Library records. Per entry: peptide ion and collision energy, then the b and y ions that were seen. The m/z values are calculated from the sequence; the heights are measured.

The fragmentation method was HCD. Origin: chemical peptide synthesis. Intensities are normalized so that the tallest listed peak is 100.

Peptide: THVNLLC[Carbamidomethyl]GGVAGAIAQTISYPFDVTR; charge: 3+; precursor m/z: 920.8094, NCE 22
175.119 3 y1
239.114 3 b2
276.167 10 y2
338.182 2 b3
367.695 3 y6^2
375.235 4 y3
449.227 3 y7^2
490.262 4 y4
526.271 2 b10^2
561.790 3 b11^2
565.309 3 b5
590.301 8 b12^2
599.809 2 y10^2
625.819 34 b13^2
637.330 2 y5
663.838 6 y11^2
678.393 7 b6
682.361 27 b14^2
699.357 4 y12^2
717.880 24 b15^2
734.383 96 y6
755.899 3 y13^2
781.909 24 b16^2
819.928 3 y15^2
832.433 55 b17^2
838.424 5 b7
855.446 2 y16^2
888.975 15 b18^2
895.445 2 b8
897.446 67 y7
932.491 34 b19^2
933.491 13 y18^2
952.467 3 b9
984.479 100 y8
1014.023 7 b20^2
1042.017 1 y20^2
1051.535 8 b10
1097.563 39 y9
1098.560 20 y21^2
1122.572 8 b11
1179.594 2 b12
1193.597 1 b23^2
1198.610 26 y10
1243.131 1 b24^2
1250.631 14 b13
1293.655 1 b25^2
1326.669 19 y11
1363.715 14 b14
1397.706 16 y12
1434.752 8 b15
1510.790 2 y13
1562.811 2 b16
1638.849 2 y15

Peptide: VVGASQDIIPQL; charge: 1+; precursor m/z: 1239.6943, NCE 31
199.144 5 b2
256.166 7 b3
260.160 6 y2
327.203 19 b4
357.213 66 y3
414.235 6 b5
470.297 24 y4
542.293 14 b6
657.320 100 b7
770.404 93 b8
883.488 24 b9

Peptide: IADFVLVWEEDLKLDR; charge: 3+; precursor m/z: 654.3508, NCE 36
175.119 31 y1
185.128 32 b2
290.146 9 y2
300.155 44 b3
322.708 1 y5^2
403.230 17 y3
444.743 5 y7^2
447.224 7 b4
509.264 8 y8^2
531.325 16 y4
546.292 12 b5
602.304 34 y9^2
644.409 40 y5
651.838 13 y10^2
708.380 9 y11^2
759.436 24 y6
888.479 40 y7
1017.521 64 y8
1203.600 100 y9
1302.669 36 y10
1415.753 16 y11
1514.821 2 y12

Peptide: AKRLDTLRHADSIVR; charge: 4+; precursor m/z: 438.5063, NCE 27
175.119 12 y1
194.139 1 y3^2
235.166 1 b4^2
237.655 2 y4^2
274.187 37 y2
292.679 23 b5^2
330.687 2 y6^2
343.203 2 b6^2
364.553 10 b9^3
387.271 14 y3
388.232 8 b10^3
389.891 45 y10^3
399.217 4 y7^2
426.574 100 b11^3
455.585 18 b12^3
474.303 46 y4
477.267 8 y8^2
477.796 10 b8^2
517.962 22 y13^3
533.809 8 y9^2
546.325 24 b9^2
560.660 27 y14^3
581.844 2 b10^2
584.352 31 b5
589.330 13 y5
639.357 8 b11^2
641.847 3 y11^2
660.367 2 y6
682.873 11 b12^2
739.415 3 b13^2

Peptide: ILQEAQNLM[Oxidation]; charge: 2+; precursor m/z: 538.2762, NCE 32
166.053 100 y1
227.175 13 b2
279.137 23 y2
355.234 11 b3
393.180 8 y3
484.277 7 b4
521.239 4 y4
555.314 8 b5
592.276 2 y5
683.372 7 b6
721.319 2 y6
797.415 12 b7
849.377 2 y7
910.499 6 b8